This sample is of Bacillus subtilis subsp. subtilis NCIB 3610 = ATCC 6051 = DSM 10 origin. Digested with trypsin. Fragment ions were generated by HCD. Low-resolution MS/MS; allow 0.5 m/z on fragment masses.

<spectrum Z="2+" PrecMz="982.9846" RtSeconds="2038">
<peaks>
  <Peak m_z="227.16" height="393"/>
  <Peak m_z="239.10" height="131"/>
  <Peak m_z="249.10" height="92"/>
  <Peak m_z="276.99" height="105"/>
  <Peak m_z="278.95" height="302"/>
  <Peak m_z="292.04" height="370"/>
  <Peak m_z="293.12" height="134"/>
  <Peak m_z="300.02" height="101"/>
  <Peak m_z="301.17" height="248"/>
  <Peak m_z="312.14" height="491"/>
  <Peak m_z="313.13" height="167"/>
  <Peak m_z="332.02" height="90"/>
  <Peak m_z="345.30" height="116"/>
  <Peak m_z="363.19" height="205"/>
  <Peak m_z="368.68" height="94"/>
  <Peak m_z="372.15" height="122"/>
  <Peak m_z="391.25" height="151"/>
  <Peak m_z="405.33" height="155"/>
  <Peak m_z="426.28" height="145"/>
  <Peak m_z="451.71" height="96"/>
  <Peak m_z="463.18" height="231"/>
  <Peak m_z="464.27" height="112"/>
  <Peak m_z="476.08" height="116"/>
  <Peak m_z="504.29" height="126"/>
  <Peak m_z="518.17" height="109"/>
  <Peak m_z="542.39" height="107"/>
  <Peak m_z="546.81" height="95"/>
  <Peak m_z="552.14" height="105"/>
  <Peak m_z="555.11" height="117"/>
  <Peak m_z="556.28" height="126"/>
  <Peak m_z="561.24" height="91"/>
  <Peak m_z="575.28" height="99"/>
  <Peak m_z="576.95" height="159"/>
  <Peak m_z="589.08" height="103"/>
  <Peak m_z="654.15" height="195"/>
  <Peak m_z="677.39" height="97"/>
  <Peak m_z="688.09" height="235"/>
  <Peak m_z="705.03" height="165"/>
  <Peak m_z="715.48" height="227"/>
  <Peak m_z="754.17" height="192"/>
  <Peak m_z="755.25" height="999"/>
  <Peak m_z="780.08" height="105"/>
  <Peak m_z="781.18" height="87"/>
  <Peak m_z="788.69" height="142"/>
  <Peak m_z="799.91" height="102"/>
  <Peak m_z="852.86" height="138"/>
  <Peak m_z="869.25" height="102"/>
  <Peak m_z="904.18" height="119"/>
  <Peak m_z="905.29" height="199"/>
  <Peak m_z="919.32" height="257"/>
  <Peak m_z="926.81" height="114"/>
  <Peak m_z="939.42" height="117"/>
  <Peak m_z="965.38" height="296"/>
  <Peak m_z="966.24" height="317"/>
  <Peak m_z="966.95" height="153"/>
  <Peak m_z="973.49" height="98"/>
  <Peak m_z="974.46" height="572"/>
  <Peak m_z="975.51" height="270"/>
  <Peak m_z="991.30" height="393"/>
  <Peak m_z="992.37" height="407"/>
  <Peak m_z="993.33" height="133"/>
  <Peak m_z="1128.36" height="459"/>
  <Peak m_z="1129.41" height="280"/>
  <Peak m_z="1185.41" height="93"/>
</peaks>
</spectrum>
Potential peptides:
* LLYQAFTHSSYVNEHR: confident
Mods: none
Formula: C89H129N25O26
Theoretical neutral mass: 1963.9541 Da
Intensity explained: 23%
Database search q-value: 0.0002
Protein match: Ribonuclease 3 (rnc, P51833)
Species: Bacillus subtilis
Measured neutral mass: 1963.955 Da
Peak identities: b2 227.16, y2 312.14, b3-H2O 372.15, b4 518.17, y4 555.11, a5 561.24, b5 589.08, y5 654.15, y7 904.18, y8 991.30, y9 1128.36, y9 13C 1129.41